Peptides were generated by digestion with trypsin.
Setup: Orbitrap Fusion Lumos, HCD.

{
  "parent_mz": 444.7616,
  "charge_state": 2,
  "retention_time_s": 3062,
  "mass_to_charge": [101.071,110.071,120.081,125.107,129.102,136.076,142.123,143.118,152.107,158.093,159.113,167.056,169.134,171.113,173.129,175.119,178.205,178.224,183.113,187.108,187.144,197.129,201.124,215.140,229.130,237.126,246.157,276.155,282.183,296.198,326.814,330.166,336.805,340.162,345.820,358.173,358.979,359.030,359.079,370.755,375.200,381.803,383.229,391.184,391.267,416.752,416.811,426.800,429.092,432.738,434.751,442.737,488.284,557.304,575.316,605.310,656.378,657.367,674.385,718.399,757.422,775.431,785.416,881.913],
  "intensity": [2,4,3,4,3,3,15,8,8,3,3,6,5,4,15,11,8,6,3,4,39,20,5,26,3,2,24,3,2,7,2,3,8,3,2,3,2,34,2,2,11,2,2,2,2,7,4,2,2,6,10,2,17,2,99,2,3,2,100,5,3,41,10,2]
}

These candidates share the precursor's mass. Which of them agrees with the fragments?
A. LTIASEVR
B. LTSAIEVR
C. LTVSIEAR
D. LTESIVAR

Chosen: C (LTVSIEAR).

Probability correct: 99%
What each peak is: 158.093 [y1-NH3]; 159.113 [VS-CO internal]; 173.129 [TV-CO internal]; 175.119 [y1]; 183.113 [TV-H2O internal]; 187.108 [VS internal]; 187.144 [a2]; 197.129 [b2-H2O]; 201.124 [TV internal]; 215.140 [b2]; 229.130 [y2-NH3]; 246.157 [y2]; 296.198 [b3-H2O]; 330.166 [SIE internal]; 358.173 [y3-NH3]; 375.200 [y3]; 383.229 [b4-H2O]; 488.284 [y4]; 557.304 [y5-H2O]; 575.316 [y5]; 656.378 [y6-H2O]; 674.385 [y6]; 757.422 [y7-H2O]; 775.431 [y7]